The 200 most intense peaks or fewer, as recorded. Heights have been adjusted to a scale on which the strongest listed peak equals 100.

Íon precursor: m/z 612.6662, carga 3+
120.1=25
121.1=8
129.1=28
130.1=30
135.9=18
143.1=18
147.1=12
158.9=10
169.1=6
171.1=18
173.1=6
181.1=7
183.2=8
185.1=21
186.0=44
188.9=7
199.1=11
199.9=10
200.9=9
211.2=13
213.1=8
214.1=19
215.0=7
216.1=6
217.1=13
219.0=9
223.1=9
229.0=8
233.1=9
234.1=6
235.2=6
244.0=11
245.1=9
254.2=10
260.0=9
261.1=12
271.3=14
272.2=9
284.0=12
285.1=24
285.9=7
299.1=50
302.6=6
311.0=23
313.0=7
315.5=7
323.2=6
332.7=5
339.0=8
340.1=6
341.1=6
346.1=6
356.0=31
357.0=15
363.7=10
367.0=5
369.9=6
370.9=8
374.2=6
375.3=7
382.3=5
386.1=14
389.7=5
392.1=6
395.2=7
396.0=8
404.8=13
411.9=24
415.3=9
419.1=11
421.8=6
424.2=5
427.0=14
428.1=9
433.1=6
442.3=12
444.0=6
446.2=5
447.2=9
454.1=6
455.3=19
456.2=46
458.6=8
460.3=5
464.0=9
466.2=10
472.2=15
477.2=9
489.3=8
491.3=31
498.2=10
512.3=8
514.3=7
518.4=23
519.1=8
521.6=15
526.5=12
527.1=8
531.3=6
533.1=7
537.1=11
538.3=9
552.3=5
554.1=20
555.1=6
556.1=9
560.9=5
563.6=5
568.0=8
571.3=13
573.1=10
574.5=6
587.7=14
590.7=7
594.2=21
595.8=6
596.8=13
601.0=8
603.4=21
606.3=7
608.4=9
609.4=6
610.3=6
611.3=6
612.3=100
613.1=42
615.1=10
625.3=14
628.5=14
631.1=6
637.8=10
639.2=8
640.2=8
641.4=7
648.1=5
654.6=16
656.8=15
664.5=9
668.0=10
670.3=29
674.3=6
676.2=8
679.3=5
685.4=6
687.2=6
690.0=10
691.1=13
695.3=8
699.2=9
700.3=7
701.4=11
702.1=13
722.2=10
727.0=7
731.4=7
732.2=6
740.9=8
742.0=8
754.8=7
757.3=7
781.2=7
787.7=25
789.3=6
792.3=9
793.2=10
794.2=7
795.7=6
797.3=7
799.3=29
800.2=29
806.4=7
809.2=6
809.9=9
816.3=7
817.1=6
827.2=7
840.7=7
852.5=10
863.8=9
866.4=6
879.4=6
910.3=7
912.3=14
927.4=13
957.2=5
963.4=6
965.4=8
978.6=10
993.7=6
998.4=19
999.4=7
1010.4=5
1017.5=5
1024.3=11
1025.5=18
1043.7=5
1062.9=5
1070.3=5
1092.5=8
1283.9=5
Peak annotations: 260.0 -> y2, 456.2 -> y4, 571.3 -> y5, 670.3 -> y6, 799.3 -> y7, 927.4 -> y8, 998.4 -> y9, 606.3 -> y12^2, 185.1 -> b2, 299.1 -> b3, 554.1 -> b6, 455.3 -> b11^2, 519.1 -> b12^2, 129.1 -> y1-18, 555.1 -> b6+i, 999.4 -> y9+i
Top hit: (+42.01)-AANIAAAAAAAQEVDPVLK
Match confidence: secure
PTMs: acetylation on the N-terminus
Bonds covered: 11 of 18
Source protein: Integrator complex subunit 12 (IntS12, Q9VBB3)
Residues: 2-20
Taxon: Drosophila melanogaster
Stretches of unproven order: A1-A2, I4-A6, P16-V17, L18-K19

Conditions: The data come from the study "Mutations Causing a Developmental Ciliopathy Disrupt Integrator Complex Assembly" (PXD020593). The study's record names Drosophila melanogaster and Homo sapiens. Peptides were produced with trypsin as the protease. MS instrument: Orbitrap Fusion. Fragment masses are of low resolution, good to about 0.5 m/z.